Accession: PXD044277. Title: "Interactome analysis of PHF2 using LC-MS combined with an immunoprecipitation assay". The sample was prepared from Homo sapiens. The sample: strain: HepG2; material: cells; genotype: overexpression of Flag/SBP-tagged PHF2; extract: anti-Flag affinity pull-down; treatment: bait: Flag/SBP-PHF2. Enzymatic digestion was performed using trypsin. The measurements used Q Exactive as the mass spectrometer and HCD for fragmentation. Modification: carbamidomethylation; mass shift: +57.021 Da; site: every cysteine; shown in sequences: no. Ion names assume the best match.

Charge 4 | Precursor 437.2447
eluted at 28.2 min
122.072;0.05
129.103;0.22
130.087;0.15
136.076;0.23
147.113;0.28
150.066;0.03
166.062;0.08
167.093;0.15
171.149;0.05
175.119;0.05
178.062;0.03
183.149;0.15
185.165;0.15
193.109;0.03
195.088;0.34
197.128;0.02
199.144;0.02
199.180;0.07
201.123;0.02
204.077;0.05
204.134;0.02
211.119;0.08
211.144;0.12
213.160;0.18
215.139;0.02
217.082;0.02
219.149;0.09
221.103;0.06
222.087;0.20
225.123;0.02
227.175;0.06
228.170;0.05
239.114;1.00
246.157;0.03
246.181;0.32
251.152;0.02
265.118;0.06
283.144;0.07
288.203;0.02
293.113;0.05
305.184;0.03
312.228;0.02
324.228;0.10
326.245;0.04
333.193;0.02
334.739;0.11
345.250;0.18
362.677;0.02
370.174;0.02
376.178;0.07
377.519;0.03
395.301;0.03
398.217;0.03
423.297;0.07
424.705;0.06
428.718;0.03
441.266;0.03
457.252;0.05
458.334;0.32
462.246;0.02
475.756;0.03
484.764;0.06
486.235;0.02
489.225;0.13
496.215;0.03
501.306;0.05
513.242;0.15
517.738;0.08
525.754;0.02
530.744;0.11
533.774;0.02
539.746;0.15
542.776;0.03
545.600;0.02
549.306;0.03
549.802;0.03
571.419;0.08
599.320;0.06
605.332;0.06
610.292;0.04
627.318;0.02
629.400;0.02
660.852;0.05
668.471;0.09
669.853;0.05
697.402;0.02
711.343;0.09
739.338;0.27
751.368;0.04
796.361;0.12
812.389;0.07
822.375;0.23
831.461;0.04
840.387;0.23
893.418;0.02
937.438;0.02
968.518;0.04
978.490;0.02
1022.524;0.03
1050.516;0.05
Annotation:
ion	m/z
y1-H2O	129.10
y1-NH3	130.09
y1	147.11
a2	211.12
b2-H2O	221.10
y2-H2O	228.17
b2	239.11
y2	246.18
internal IVV	312.23
internal PII	324.23
internal IIV	326.25
y6 2+	334.74
y3	345.25
b7 2+	376.18
internal PSGR	398.22
internal PIIV	423.30
b8 2+	424.71
y4	458.33
b9 2+	489.23
internal PSGRD	513.24
b10-H2O 2+	530.74
b10 2+	539.75
y5	571.42
internal PSGRDP	610.29
y6	668.47
Peptide: THPSGRDPETPIIVVK (confidence 0.99)
Mods: none | Chemical formula: C77H128N22O24 | Calculated monoisotopic mass: 1744.9472 Da | Precursor error: +1.4 ppm | Matched intensity: 45% | Protein's organism: Homo sapiens | Stretches of unproven order: T1-H2, P3-D7